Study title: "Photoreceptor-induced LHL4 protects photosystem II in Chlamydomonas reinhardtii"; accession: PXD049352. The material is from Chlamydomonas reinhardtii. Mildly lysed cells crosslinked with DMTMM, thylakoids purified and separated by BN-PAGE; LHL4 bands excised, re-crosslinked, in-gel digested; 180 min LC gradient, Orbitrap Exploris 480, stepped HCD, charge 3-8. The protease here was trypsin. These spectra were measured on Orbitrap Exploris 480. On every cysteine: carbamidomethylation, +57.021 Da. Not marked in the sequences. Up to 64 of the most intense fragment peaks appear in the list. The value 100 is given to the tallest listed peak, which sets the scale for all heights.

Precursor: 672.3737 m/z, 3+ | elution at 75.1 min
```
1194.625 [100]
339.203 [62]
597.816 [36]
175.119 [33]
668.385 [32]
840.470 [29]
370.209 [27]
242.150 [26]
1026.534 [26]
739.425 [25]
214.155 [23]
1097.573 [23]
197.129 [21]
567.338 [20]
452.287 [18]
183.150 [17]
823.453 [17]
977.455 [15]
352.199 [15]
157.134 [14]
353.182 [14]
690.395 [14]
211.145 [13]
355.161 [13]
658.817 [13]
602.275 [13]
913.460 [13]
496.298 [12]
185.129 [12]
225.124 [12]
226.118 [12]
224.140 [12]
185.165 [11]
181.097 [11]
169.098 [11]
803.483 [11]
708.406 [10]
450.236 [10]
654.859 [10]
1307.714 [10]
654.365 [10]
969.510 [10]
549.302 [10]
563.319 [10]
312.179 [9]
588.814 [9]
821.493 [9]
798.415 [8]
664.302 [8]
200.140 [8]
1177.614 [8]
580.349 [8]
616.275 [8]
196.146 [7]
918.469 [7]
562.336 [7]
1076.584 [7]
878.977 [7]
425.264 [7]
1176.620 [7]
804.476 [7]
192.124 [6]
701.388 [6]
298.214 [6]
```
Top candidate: QLQPLQLPAGETATAALHR
Chance of being right: 0.99
PTMs: none; Theoretical neutral mass: 2014.0960 Da; Intensity explained: 81%; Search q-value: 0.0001; Species: Chlamydomonas reinhardtii; Measured neutral mass: 2014.099 Da; Residues whose order the peaks leave open: Q1-L2, P4-L5
Annotated peaks: 175.119 is y1; 312.179 is y2; 425.264 is y3; 496.298 is y4; 567.338 is y5; 668.385 is y6; 739.425 is y7; 840.470 is y8; 969.510 is y9; 1026.534 is y10; 1097.573 is y11; 1194.625 is y12; 597.816 is y12^2; 1307.714 is y13; 654.365 is y13^2; 823.453 is y16^2; 242.150 is b2; 370.209 is b3; 580.349 is b5; 708.406 is b6; 821.493 is b7; 1176.620 is y12-H2O; 588.814 is y12-H2O^2; 878.977 is y17-NH3^2; 224.140 is b2-H2O; 225.124 is b2-NH3; 352.199 is b3-H2O; 353.182 is b3-NH3; 450.236 is b4-NH3; 562.336 is b5-H2O; 563.319 is b5-NH3; 690.395 is b6-H2O; 803.483 is b7-H2O; 214.155 is a2; 157.134 is internal-AL-CO; 169.098 is internal-PA; 183.150 is internal-PL-CO; 185.129 is internal-AL; 211.145 is internal-PL; 226.118 is internal-QP; 339.203 is internal-LQP; 355.161 is internal-PAGE; 452.287 is internal-LQPL; 1177.614 is y12-H2O M+1